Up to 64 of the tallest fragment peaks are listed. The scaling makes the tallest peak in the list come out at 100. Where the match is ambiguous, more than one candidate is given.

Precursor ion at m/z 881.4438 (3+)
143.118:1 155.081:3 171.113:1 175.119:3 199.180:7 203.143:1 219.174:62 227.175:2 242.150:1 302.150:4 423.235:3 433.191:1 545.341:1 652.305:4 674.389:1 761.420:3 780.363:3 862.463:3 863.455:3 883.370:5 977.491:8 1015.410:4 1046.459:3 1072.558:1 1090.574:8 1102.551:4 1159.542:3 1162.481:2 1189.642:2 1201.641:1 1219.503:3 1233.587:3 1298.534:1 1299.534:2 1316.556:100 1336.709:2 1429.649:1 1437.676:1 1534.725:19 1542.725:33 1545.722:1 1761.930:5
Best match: AVAFQDCPVDLFFVLDTSESVALR
Estimated probability: 0.99
Could also be: none in contention
Chemical formula: C120H184N28O37S
Calculated mass: 2641.3098 Da
Precursor error: -0.1 ppm
Source protein: Collagen alpha-1(VI) chain (COL6A1, P12109)
Order not fixed by the main ion series: A1-V2, F4-D10, S20-L23
Assignments:
143.118 1 a2
155.081 3 ?
171.113 1 b2
175.119 3 y1
199.180 7 ?
203.143 1 ?
219.174 62 ?
227.175 2 ?
242.150 1 b3
302.150 4 ?
423.235 3 ?
433.191 1 ?
545.341 1 y5
652.305 4 ?
674.389 1 y6
761.420 3 y7
780.363 3 ?
862.463 3 y8
863.455 3 ?
883.370 5 ?
977.491 8 y9
1015.410 4 ?
1046.459 3 b10
1072.558 1 y10-H2O
1090.574 8 y10
1102.551 4 ?
1159.542 3 b11
1162.481 2 ?
1189.642 2 y11
1201.641 1 ?
1219.503 3 ?
1233.587 3 ?
1298.534 1 ?
1299.534 2 ?
1316.556 100 ?
1336.709 2 y12
1429.649 1 ?
1437.676 1 ?
1534.725 19 ?
1542.725 33 ?
1545.722 1 ?
1761.930 5 ?

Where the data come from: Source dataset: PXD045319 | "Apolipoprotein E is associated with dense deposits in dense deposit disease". Species of origin: Homo sapiens. The study compares the glomerular proteome of two forms of C3 glomerulopathy, dense deposit disease and C3 glomerulonephritis, to explain why deposits appear dense only in dense deposit disease. Glomeruli were laser-microdissected from kidney biopsies of patient cases and controls and analysed by label-free LC-MS/MS. Conditions of this sample: material: laser-microdissected glomeruli (FFPE kidney biopsy); clinical group: dense deposit disease. Digestion of the proteins employed trypsin.